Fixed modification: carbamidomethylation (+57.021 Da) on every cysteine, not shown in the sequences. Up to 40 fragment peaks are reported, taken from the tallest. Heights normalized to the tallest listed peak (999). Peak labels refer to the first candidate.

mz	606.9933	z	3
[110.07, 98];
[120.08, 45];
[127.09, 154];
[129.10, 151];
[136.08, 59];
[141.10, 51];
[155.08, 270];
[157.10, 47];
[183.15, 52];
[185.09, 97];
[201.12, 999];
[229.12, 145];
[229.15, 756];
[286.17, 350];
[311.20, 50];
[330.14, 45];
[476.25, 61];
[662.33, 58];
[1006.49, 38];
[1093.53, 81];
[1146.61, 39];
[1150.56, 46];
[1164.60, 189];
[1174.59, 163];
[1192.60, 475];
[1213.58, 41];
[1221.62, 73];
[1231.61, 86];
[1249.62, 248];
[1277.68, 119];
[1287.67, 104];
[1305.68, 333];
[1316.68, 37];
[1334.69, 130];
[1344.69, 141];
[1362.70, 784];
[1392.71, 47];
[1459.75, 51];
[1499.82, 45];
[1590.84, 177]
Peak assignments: 136.08 = immonium Y, 201.12 = a2+, 229.12 = b2+, 229.15 = y2+, 286.17 = y3+, 476.25 = internal PSYK, 662.33 = internal PSYKW, 1590.84 = b14+
Proposed peptide: DIPSYKWKTDSVIGPI (0.60)
Measured neutral mass: 1817.958 Da

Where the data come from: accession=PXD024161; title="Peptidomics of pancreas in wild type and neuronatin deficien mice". Organism of origin: Mus musculus. The sample: material: pancreas; extract: peptides, guanidine HCl extraction and solid phase extraction, reduced and alkylated. Keep in mind that nobody digested this sample with a protease before measuring it. Tandem mass spectra were obtained on Q Exactive.